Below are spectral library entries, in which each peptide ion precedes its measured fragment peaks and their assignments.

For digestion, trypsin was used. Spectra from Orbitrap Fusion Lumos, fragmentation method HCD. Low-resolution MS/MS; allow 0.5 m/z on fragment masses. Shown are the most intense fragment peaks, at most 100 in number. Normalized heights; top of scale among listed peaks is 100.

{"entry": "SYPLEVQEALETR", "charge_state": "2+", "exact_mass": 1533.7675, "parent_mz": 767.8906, "mz": [175.1,183.1,185.1,199.1,211.1,212.1,223.2,231.1,235.3,243.2,244.3,251.2,258.2,267.2,276.2,295.2,312.2,326.1,327.1,340.2,341.2,342.2,343.2,345.1,348.2,397.2,402.3,405.3,411.3,414.3,439.3,441.3,442.2,444.2,445.3,455.2,456.2,468.3,473.3,474.2,518.4,529.4,539.4,541.2,567.3,572.4,580.6,588.7,589.4,590.3,599.4,620.3,626.5,634.0,639.3,641.3,642.8,643.4,671.4,688.5,689.5,696.4,700.4,704.5,716.5,717.6,718.4,719.4,724.6,745.7,749.5,750.5,758.5,759.4,824.7,825.7,829.5,837.6,838.5,846.5,847.5,881.5,890.6,945.5,946.5,950.6,977.5,1002.6,1056.6,1057.6,1058.6,1074.6,1075.6,1179.7,1187.7,1188.7,1276.6,1277.6,1284.7,1285.7], "height": [8,40,5,8,34,6,38,5,6,7,5,11,5,7,15,14,8,12,5,56,8,6,5,6,11,7,5,12,12,5,20,5,8,7,5,5,6,5,19,7,13,6,6,8,9,8,5,5,28,12,5,5,5,12,8,5,70,43,7,5,5,7,5,15,5,7,47,11,9,6,7,12,9,6,5,5,12,14,7,91,24,5,7,88,33,5,6,7,9,9,5,100,49,5,45,26,8,5,61,43], "ann": ["y1","","","","","","a2","","","","","b2","y2-18","","y2","","","","","","","","","","b3","","","y3","","","","","","","","","","","y8^2+","","y4","","","","","b5-18 or y5-17","","","y5","b5","","","","y11-18^2+","","","y11^2+","","b6-18","","","","y6-18","","","","y6","y6 13C","y12^2+","","","","","","","","y7-17","","","y7","y7 13C","","","y8","","","","","y9-18","y9-17","y9-17 13C","y9","y9 13C","","y10","y10 13C","","","y11","y11 13C"]}
Conf.: 0.99

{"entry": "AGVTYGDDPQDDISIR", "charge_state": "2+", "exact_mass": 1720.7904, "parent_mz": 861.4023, "mz": [169.1,175.1,183.1,197.2,201.1,228.2,235.1,237.2,240.1,247.1,258.1,265.1,266.1,283.2,284.2,288.2,301.1,310.3,311.2,312.2,318.2,322.2,329.2,330.3,331.3,332.3,334.2,336.2,341.2,344.2,346.2,375.2,376.2,381.3,382.3,393.2,403.2,429.2,431.2,432.3,437.2,438.3,446.3,447.3,451.2,452.3,456.2,464.3,472.4,474.3,488.4,489.4,492.3,503.4,527.4,528.4,530.2,531.3,549.2,552.2,569.3,598.3,599.5,601.4,603.4,604.4,643.4,644.4,697.6,715.4,718.4,719.4,739.1,746.5,748.0,779.3,846.5,847.5,852.7,925.6,926.5,943.6,944.5,945.5,1058.6,1059.5,1173.6,1174.6,1212.6,1213.6,1230.6,1231.6,1232.6,1375.7,1376.7,1393.7,1394.7,1395.7,1494.7,1495.7], "height": [2,4,2,2,4,6,2,12,3,3,3,5,2,2,2,3,2,3,11,1,1,1,10,1,2,2,2,2,2,1,4,16,3,2,1,2,2,4,3,3,3,1,3,4,5,1,3,3,7,4,14,2,2,2,8,7,5,4,1,4,1,2,2,3,13,3,1,3,5,2,7,2,1,1,2,2,4,2,2,2,3,100,37,2,17,8,10,6,2,2,56,26,2,2,1,24,15,1,11,6], "ann": ["","y1","","","","b3","","","","","","","","","","y2","","","b4-18","","","","b4","","","","","","","","","y3","y3 13C","","","","","","","","","","","","","","","a5","y8^2+","b5-18","y4","y4 13C","","","","","","","","","","","","","y5","y5 13C","","","y12^2+","","y6","y6 13C","","","y13^2+","","y7","y7 13C","","y8-18","y8-17","y8","y8 13C","","y9","y9 13C","y10","y10 13C","","y11-17","y11","y11 13C","","","","y12","y12 13C","","y13","y13 13C"]}
Conf.: 0.99

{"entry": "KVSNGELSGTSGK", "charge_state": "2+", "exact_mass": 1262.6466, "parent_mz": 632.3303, "mz": [171.1,172.0,175.2,183.2,186.3,200.1,204.1,210.1,211.2,212.1,228.2,269.2,291.2,315.3,316.2,356.4,371.1,374.2,384.4,385.2,388.1,392.2,412.1,414.3,416.2,428.0,431.4,442.2,444.2,449.3,450.2,469.2,473.3,478.8,484.2,486.3,487.4,495.4,500.1,501.3,518.4,536.2,537.3,570.3,571.2,583.2,584.3,596.5,598.3,599.3,610.4,614.7,615.4,623.9,649.4,650.3,684.3,693.2,700.5,711.3,728.3,729.4,760.2,778.4,779.5,789.4,799.4,815.4,816.3,835.5,836.5,872.4,890.4,913.6,932.6,933.5,949.5,950.5,955.6,957.7,973.6,974.4,1000.6,1002.3,1018.5,1019.6,1020.5,1036.5,1037.5,1038.5,1042.6,1043.4,1060.5,1099.5,1117.6,1118.7,1135.6,1136.6,1137.6,1145.6], "height": [3,2,3,10,4,4,11,5,2,3,12,3,16,3,3,2,3,5,3,3,4,6,3,2,2,3,3,3,2,17,3,3,2,2,3,4,2,3,3,2,5,31,12,3,3,3,2,3,3,2,4,13,6,61,23,7,2,3,4,2,5,3,3,9,4,2,2,4,3,25,8,4,2,2,4,4,13,8,5,2,5,5,5,3,14,11,3,100,52,4,3,4,4,6,3,9,49,16,3,4], "ann": ["","","","","","","y2","b2-18","","","b2","","y3","b3","","","","y4-18","","","","y4","","","","","","","","y5","y5 13C","b5-17","","","","b5","","","","","","y6","y6 13C","","","","","","b6-17","","","","b6","","y7","y7 13C","","","","","","","","y8","y8 13C","","","b8","b8 13C","y9","y9 13C","b9","","","","","y10","y10 13C","","","b10","","","","y11-18","y11-18 13C","","y11","y11 13C","","b11-18","","b11","b12-18","","","y12","y12 13C","",""]}
Conf.: 0.99

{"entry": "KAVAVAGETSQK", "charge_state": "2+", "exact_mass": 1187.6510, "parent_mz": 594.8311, "mz": [155.1,171.1,175.1,182.2,183.2,200.2,218.2,240.2,242.2,251.1,257.3,258.2,264.2,270.2,271.2,275.2,279.1,281.2,282.2,285.1,299.2,300.2,313.2,317.2,341.3,342.3,353.3,355.1,356.1,357.1,359.2,362.3,363.3,370.3,371.2,378.2,398.3,410.2,424.4,428.3,441.4,446.2,448.6,449.3,463.3,464.3,469.4,470.3,480.3,512.4,523.3,529.3,540.4,541.4,556.3,557.3,574.3,576.6,577.5,578.4,586.2,586.9,592.4,597.2,598.3,649.4,650.4,699.4,702.4,703.4,720.4,721.4,726.4,727.5,801.6,802.5,819.5,820.5,827.5,828.5,872.5,873.5,890.5,891.5,896.5,914.6,915.6,971.7,972.6,989.6,990.6,991.6,1024.6,1025.5,1042.6,1043.6,1060.6,1061.6,1062.6,1070.6], "height": [10,5,3,6,17,16,14,4,7,3,5,8,3,2,11,5,12,15,11,4,24,5,4,8,7,7,6,4,5,4,3,13,2,25,4,15,3,3,3,5,12,3,4,5,23,6,28,8,5,5,3,4,12,4,3,3,3,3,6,6,25,10,6,4,3,47,10,2,4,4,100,33,10,4,3,3,57,26,7,4,3,4,85,39,4,5,4,3,3,74,35,3,3,3,10,10,55,31,3,3], "ann": ["","","","b2-18","b2-17","b2","","","","","","y2-17","","","a3","y2","","b3-18","","","b3","","","","","a4","b4-17","","","","","y3","y3 13C","b4","b4 13C","","","","","","a5","","","","y4","y4 13C","b5","b5 13C","","a6","b6-17","","b6","b6 13C","","","y5-18","","","","precursor-18^2+","","y5","","","y6","y6 13C","","y7-18","","y7","y7 13C","b8","b8 13C","","","y8","y8 13C","b9","b9 13C","y9-18","y9-17","y9","y9 13C","b10-18","b10","b10 13C","","","y10","y10 13C","","b11-18","b11-17","b11","y11-17","y11","y11 13C","",""]}
Conf.: 0.99